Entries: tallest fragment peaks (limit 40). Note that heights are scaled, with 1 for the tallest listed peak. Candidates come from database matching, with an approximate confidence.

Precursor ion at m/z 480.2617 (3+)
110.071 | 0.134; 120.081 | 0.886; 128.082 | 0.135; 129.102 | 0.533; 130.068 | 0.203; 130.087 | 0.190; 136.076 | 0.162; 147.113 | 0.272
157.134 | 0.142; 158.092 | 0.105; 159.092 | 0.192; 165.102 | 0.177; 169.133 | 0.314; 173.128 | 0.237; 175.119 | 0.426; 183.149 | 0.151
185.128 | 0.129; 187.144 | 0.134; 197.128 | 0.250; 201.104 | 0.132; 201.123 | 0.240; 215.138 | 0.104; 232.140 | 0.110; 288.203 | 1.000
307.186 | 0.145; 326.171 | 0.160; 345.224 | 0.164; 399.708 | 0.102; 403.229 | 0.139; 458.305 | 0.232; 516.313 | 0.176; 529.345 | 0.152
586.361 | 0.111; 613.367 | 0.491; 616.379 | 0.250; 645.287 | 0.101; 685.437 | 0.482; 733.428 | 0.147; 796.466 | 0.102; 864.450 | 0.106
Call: [+26.0157]-VAEKEGWPLDIR
Certainty: 0.85
Modifications: an acetaldehyde adduct on the N-terminus
Calculated mass: 1437.7616 Da
Precursor mass error: +1.1 ppm
Protein's organism: Homo sapiens
Measured neutral mass: 1437.763 Da
Stretches of unproven order: V1-A2, K4-W7
Ion assignments: y1 175.119, y2 288.203, y3 403.229, y4 516.313, y5 613.367, y5 2+ 307.186, b2 197.128, b3 326.171, y1-NH3 158.092, a2 169.133, W immonium 159.092

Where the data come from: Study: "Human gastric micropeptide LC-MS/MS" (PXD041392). Sample: Homo sapiens. Enzyme used for proteolysis: trypsin. Measured on Orbitrap Fusion Lumos (HCD).